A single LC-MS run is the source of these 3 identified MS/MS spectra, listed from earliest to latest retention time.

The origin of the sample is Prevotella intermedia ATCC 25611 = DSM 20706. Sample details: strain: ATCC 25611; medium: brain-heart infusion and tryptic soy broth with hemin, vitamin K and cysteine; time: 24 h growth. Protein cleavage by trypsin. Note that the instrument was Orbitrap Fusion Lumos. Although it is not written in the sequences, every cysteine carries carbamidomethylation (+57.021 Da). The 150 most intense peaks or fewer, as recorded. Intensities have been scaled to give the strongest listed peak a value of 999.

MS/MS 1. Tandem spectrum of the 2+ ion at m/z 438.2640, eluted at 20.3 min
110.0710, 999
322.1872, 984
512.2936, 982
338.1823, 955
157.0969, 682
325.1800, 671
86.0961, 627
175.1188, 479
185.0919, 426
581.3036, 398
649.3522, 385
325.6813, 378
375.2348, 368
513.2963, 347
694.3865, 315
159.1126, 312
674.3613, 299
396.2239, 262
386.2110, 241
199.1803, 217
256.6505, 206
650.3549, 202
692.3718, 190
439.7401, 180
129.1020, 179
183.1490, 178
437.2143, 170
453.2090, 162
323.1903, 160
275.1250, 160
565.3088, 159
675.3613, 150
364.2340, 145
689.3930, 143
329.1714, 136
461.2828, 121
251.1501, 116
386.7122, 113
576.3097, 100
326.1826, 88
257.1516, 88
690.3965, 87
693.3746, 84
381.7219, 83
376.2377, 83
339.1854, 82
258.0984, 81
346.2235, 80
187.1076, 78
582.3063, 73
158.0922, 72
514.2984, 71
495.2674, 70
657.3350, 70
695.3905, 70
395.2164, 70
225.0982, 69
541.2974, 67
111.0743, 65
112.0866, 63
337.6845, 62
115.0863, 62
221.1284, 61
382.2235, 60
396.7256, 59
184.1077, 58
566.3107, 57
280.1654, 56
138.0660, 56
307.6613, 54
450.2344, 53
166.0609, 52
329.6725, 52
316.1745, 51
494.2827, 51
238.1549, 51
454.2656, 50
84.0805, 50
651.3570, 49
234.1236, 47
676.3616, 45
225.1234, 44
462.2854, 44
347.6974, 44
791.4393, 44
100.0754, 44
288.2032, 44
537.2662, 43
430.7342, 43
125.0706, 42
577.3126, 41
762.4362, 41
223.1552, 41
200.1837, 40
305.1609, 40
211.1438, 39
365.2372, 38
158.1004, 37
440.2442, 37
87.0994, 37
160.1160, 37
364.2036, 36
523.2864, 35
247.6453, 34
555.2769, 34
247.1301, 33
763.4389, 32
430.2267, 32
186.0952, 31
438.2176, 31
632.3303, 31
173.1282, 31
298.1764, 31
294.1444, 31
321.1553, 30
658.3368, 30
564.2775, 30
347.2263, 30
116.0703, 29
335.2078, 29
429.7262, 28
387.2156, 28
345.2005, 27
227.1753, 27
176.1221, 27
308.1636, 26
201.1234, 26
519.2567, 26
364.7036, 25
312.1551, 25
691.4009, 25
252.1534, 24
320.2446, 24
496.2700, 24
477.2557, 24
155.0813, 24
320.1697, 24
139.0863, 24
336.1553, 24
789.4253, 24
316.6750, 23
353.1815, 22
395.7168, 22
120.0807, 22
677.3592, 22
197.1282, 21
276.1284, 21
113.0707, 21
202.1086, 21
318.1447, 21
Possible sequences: {"LLHHSIR": "99%"}
Matched intensity: 47%
Matched peaks: 86.0961 L/I immonium, 87.0994 L/I immonium+i, 110.0710 H immonium, 111.0743 H immonium+i, 112.0866 R-17 immonium, 158.0922 y(1)-17, 175.1188 y(1), 176.1221 y(1)+i, 199.1803 a(2), 200.1837 a(2)+i, 227.1753 b(2), 247.6453 y(4)-18^2, 251.1501 b(4)^2, 256.6505 y(4)^2, 257.1516 y(4)^2+i, 288.2032 y(2), 316.1745 y(5)-18^2, 316.6750 y(5)-18^2+i, 320.1697 internal-HSI-18, 325.1800 y(5)^2, 325.6813 y(5)^2+i, 326.1826 y(5)^2+2i, 338.1823 internal-HSI, 339.1854 internal-HSI+i, 346.2235 b(3)-18, 347.2263 b(3)-18+i, 364.2340 b(3), 365.2372 b(3)+i, 375.2348 y(3), 376.2377 y(3)+i, 381.7219 y(6)^2, 382.2235 y(6)^2+i, 494.2827 y(4)-18, 495.2674 y(4)-17, 496.2700 y(4)-17+i, 512.2936 y(4), 513.2963 y(4)+i, 514.2984 y(4)+2i, 632.3303 y(5)-17, 649.3522 y(5), 650.3549 y(5)+i, 651.3570 y(5)+2i, 762.4362 y(6), 763.4389 y(6)+i

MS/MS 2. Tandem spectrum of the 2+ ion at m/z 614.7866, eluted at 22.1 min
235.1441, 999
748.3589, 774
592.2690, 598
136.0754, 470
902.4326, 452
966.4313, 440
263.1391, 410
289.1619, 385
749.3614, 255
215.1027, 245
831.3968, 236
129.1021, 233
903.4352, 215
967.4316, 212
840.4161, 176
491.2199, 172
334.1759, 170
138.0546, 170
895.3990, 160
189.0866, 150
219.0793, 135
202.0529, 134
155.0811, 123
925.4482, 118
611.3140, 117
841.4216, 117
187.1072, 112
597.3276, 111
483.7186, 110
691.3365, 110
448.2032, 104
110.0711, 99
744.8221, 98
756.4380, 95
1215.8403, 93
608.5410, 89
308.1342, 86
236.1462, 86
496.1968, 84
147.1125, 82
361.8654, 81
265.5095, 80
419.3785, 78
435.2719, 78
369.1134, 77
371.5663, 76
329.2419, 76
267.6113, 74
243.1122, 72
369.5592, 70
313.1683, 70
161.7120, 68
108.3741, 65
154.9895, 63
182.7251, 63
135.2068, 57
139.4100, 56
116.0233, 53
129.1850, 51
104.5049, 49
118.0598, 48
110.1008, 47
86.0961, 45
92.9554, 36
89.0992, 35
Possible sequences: {"YVAM(+15.99)GVTSDNR": "99%"}
Matched intensity: 63%
Matched peaks: 136.0754 Y immonium, 189.0866 internal-TS, 219.0793 internal-AM(+15.99), 235.1441 a(2), 236.1462 a(2)+i, 263.1391 b(2), 289.1619 y(2), 334.1759 b(3), 448.2032 y(8)^2, 483.7186 y(9)^2, 491.2199 y(4), 592.2690 y(5), 691.3365 y(6), 748.3589 y(7), 749.3614 y(7)+i, 831.3968 y(8)-64, 895.3990 y(8), 902.4326 y(9)-64, 903.4352 y(9)-64+i, 966.4313 y(9), 967.4316 y(9)+i

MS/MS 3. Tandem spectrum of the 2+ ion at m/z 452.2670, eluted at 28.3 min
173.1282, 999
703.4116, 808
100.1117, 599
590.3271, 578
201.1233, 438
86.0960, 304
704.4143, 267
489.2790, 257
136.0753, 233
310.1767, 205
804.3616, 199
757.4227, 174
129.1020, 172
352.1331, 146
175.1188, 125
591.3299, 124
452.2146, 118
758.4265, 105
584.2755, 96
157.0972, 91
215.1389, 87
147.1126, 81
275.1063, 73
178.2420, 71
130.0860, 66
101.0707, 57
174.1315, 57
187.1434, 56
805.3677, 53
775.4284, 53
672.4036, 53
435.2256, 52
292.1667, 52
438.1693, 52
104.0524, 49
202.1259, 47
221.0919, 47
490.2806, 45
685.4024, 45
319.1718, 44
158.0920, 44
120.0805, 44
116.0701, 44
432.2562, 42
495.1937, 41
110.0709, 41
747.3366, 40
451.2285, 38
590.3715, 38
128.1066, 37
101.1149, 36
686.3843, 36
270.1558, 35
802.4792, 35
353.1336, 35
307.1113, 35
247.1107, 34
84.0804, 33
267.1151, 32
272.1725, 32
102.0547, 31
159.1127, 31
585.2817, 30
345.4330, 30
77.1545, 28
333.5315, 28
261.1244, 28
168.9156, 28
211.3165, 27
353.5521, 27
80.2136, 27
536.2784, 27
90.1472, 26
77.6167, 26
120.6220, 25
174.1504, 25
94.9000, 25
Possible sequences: {"TVITGLGSR": "99%"}
Matched intensity: 53%
Protein match: Formate--tetrahydrofolate ligase (fhs, A0A0S3ULD5)
Matched peaks: 86.0960 L/I immonium, 158.0920 y(1)-17, 173.1282 a(2), 174.1315 a(2)+i, 175.1188 y(1), 187.1434 internal-IT-28, 201.1233 b(2), 202.1259 b(2)+i, 215.1389 internal-IT, 319.1718 y(3), 432.2562 y(4), 489.2790 y(5), 490.2806 y(5)+i, 590.3271 y(6), 591.3299 y(6)+i, 685.4024 y(7)-18, 686.3843 y(7)-17, 703.4116 y(7), 704.4143 y(7)+i, 802.4792 y(8)